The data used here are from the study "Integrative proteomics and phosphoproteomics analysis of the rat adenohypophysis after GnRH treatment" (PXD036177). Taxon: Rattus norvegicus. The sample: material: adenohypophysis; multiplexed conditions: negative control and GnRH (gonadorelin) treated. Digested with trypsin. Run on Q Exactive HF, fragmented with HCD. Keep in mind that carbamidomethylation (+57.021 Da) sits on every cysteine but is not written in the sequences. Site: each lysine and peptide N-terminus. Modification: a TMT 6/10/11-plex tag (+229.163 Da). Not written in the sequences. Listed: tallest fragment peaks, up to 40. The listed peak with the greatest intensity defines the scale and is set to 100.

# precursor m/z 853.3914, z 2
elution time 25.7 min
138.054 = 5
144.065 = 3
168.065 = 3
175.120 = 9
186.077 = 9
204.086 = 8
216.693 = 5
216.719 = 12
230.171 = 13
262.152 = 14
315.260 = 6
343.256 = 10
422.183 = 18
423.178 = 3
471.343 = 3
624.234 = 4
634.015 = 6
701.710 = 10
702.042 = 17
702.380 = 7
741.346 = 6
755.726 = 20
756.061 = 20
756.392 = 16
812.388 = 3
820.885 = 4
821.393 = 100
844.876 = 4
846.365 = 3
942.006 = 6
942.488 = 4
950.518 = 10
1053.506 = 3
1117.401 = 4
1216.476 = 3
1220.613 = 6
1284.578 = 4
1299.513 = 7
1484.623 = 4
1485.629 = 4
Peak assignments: 175.120 is y1, 422.183 is y3, 624.234 is y5, 1117.401 is y9, 1216.476 is y10, 343.256 is b1, 1284.578 is b9, 1299.513 is y11-CH4SO, 315.260 is a1, 844.876 is parent-NH3²⁺
Interpretation: LM[+15.9949]VYNSESDSCR (confidence 99%)
Modified residues: oxidation on M2; Theoretical neutral mass: 1704.7650 Da; Error: +1.9 ppm; Residues the ladder does not order: Y4-E7, S8-D9, S10-C11